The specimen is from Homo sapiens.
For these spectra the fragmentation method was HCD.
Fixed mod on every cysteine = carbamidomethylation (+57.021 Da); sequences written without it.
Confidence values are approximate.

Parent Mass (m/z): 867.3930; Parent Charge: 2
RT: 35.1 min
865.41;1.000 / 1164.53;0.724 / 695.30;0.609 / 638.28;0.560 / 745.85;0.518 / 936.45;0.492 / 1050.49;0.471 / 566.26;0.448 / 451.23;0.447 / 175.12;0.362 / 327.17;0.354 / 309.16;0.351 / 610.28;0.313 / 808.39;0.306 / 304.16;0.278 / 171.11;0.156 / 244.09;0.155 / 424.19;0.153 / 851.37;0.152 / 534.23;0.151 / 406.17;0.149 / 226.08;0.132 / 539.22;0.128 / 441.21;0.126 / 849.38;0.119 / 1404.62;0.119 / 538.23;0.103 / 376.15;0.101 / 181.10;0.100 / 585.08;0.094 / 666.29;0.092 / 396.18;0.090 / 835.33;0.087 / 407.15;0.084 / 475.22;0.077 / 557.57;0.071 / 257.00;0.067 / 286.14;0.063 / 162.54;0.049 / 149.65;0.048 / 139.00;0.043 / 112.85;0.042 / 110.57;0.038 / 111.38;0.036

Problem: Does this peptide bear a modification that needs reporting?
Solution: None.

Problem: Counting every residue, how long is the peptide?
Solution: 15 residues.

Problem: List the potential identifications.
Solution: ENPTQNNAGLEDFER (firm, 99%)

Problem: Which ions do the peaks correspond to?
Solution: y7 (865.41) | y10 (1164.53) | y5 (695.30) | y11-NH3^2 (638.28) | y13^2 (745.85) | y8 (936.45) | y9 (1050.49) | y4 (566.26) | y3 (451.23) | y1 (175.12) | int PTQ (327.17) | int PTQ-H2O (309.16) | y6 (808.39) | y2 (304.16) | int GL (171.11) | b2 (244.09) | b4-H2O (424.19) | b8-H2O (851.37) | b2-H2O (226.08) | int NPTQ (441.21) | b6-H2O (666.29)

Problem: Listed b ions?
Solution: b2.

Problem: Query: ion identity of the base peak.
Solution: The peak at m/z 865.41 comes from y7, that is, the last 7 residues (GLEDFER), charge 1+.

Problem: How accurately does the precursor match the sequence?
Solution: Since the calculated m/z is 867.3899, the error works out to +3.6 ppm.

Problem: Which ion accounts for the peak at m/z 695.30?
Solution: m/z 695.30 is labelled y5, which refers to the last 5 residues (EDFER), charge 1+.